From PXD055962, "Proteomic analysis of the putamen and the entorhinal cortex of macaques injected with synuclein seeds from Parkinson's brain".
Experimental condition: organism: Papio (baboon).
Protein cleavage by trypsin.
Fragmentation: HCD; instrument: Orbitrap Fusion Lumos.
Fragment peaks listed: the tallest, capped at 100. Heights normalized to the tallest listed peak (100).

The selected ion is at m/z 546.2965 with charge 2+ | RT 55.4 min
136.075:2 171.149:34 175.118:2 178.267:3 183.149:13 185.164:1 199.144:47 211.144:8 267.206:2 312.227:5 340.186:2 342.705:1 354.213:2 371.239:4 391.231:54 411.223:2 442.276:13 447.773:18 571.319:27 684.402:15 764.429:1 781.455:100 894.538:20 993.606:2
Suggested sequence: YGLTNPWIK, 0.60
Precursor neutral mass: 1090.578 Da
Annotation: 136.075 [immonium Y]
Probable co-eluting peptide: VVLPIEAPVR, charge 2, m/z 546.84; its peaks: 175.118 [y1+], 199.144 [b2+], 312.227 [b3+], 371.239 [y3+], 442.276 [y4+], 571.319 [y5+], 684.402 [y6+], 781.455 [y7+], 894.538 [y8+], 993.606 [y9+]